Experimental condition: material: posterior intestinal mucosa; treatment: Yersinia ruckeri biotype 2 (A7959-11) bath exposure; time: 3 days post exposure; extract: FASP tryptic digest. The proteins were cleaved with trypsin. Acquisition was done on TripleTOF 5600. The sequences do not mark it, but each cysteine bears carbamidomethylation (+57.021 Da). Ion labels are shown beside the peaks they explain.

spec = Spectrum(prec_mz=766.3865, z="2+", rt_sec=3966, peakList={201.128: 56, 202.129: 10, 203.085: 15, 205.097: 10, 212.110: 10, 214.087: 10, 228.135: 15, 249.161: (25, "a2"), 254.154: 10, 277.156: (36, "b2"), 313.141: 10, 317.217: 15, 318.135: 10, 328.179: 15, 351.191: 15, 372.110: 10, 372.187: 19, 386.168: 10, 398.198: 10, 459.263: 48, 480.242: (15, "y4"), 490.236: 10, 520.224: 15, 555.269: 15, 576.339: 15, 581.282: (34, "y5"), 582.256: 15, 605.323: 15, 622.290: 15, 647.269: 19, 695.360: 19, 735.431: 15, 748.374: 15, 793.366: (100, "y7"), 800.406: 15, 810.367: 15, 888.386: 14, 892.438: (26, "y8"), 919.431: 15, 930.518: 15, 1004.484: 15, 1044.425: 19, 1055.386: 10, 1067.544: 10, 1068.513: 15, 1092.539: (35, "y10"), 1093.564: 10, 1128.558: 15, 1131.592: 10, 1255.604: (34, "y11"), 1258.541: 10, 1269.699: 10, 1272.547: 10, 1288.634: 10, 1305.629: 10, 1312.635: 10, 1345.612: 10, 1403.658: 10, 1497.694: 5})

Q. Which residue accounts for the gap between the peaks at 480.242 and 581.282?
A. Difference 101.040, in line with threonine (T) (residue mass 101.048).

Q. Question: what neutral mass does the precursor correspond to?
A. 1530.758 Da, the result of (m/z minus 1.00728) times 2.

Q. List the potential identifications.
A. LYYSLVPDTEGFK
Match probability: 0.99